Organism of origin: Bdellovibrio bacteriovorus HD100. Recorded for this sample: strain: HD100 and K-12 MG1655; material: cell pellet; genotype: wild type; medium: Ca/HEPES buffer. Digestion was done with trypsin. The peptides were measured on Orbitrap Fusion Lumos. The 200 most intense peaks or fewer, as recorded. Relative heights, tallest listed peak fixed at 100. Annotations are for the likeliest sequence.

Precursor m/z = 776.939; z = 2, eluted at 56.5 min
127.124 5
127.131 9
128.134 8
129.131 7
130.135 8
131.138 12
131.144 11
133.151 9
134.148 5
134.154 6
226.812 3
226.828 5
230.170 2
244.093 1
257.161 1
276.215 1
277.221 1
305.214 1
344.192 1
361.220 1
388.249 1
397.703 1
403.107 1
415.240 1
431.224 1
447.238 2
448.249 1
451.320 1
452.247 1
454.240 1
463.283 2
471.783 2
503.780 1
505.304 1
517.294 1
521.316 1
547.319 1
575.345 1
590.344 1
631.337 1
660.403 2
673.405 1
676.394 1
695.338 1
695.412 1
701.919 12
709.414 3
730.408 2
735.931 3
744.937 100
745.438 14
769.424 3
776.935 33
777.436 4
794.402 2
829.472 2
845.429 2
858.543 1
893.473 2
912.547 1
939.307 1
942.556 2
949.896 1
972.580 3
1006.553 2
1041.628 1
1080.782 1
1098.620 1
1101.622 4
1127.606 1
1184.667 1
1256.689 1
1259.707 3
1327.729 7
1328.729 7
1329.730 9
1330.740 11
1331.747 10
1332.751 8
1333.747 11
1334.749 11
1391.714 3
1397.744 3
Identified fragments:
| m/z | ion |
|---|---|
| 361.220 | y3 +SVR |
| 448.249 | y4 +S |
| 547.319 | y5 +V |
| 660.403 | y6 +I |
| 858.543 | y8 +VV |
| 972.580 | y9 +N |
| 1101.622 | y10 +E |
| 452.247 | b1 +[TMTpro]-M[Oxidation] |
| 695.338 | b3 +EN |
| 794.402 | b4 +V |
| 893.473 | b5 +V |
| 1006.553 | b6 +I |
| 257.161 | y2-NH3 |
| 344.192 | y3-NH3 |
| 431.224 | y4-NH3 |
| 517.294 | b2-CH4SO |
| 631.337 | b3-CH4SO |
| 730.408 | b4-CH4SO |
| 829.472 | b5-CH4SO |
| 942.556 | b6-CH4SO |
| 1041.628 | b7-CH4SO |
| 744.937 | prec-CH4SO²⁺ |
| 776.935 | prec²⁺ |
| 305.214 | tag ion |
| 127.124 | reporter |
| 127.131 | reporter |
| 128.134 | reporter |
| 129.131 | reporter |
| 130.135 | reporter |
| 131.138 | reporter |
| 131.144 | reporter |
| 133.151 | reporter |
| 134.148 | reporter |
| 134.154 | reporter |
| 745.438 | prec-CH4SO²⁺ isotope |
| 777.436 | prec²⁺ isotope |
What it could be:
1. [TMTpro]-M[Oxidation]ENVVIVSSVR [very likely]
Modifications: a TMTpro tag on the N-terminus and oxidation on M1
Molecular formula: C60[13C]7H118N16[15N]2O21S
Matched intensity: 65%
Backbone bonds with an ion: 8 of 10
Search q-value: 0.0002
Taxon: Bdellovibrio bacteriovorus
Observed mass: 1551.863 Da
Residues whose order the peaks leave open: S9-R11